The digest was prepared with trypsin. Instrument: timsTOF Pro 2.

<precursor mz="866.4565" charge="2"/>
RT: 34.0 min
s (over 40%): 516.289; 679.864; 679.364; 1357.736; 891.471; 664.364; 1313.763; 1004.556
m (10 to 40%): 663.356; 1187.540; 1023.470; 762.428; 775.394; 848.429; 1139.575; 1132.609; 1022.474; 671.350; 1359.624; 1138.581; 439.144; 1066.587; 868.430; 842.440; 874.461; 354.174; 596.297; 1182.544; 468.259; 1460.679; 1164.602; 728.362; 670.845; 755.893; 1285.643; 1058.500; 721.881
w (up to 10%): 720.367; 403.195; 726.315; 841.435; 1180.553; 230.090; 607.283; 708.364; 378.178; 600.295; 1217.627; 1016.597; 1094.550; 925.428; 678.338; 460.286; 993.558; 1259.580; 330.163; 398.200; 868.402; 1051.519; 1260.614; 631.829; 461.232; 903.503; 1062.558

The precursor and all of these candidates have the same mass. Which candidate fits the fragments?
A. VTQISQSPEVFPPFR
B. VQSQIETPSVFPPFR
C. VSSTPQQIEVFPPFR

VSSTPQQIEVFPPFR, choice C.

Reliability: firm, 99%
Matched peaks: 354.174 int. PQQ, 516.289 y4, 596.297 int. PQQIE, 600.295 b6, 663.356 y5, 670.845 y11-NH3^2, 671.350 y11-NH3^2 13C, 679.364 y11^2, 679.864 y11^2 13C, 728.362 b7, 762.428 y6, 841.435 b8, 891.471 y7, 1004.556 y8, 1132.609 y9, 1357.736 y11